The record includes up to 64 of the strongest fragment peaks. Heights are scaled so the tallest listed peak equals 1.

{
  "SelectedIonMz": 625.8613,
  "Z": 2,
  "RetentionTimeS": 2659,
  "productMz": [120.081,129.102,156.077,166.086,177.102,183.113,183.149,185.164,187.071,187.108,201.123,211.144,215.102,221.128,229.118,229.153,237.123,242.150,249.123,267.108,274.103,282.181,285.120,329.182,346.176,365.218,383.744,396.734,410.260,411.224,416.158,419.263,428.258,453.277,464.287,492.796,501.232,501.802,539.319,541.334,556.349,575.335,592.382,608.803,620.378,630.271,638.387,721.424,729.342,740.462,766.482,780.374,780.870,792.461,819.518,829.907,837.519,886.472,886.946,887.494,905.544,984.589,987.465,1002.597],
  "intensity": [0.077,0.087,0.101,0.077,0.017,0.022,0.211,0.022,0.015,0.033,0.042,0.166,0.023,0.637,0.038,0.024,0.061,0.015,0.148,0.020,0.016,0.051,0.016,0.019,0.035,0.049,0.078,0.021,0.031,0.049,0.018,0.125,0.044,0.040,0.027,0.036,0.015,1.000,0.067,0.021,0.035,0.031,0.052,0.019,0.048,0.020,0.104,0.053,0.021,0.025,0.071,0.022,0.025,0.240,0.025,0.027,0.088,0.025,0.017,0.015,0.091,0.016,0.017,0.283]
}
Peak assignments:
- imm F, 120.081
- y1, 166.086
- int. PL-CO, 183.149
- int. PL, 211.144
- a2, 221.128
- y2, 237.123
- b2, 249.123
- int. PLA, 282.181
- int. AEK, 329.182
- b3, 346.176
- y3, 365.218
- y7 2+, 396.734
- int. PLAE, 411.224
- y8 2+, 453.277
- y4, 464.287
- y9-H2O 2+, 492.796
- y9 2+, 501.802
- int. PLAEK, 539.319
- y10 2+, 575.335
- y5, 592.382
- int. PLAEKV, 638.387
- y6, 721.424
- y7, 792.461
- y8, 905.544
- y9-H2O, 984.589
- y9, 1002.597
First choice: TFPLAEKVKAF, 99%
PTMs: none
Precursor mass error: +0.8 ppm
Share of listed intensity explained: 73%
Bond coverage: 10 of 10
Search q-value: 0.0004
Protein match: Large ribosomal subunit protein uL10 (RPLP0, P05388)
Species: Homo sapiens
Order not fixed by the main ion series: none

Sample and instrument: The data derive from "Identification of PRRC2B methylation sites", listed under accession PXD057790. The origin of the sample is Homo sapiens. Experimental condition: strain: HEK 293T; extract: chymotrypsin digest. Digest: chymotrypsin. How were the spectra acquired? On Q Exactive, using HCD.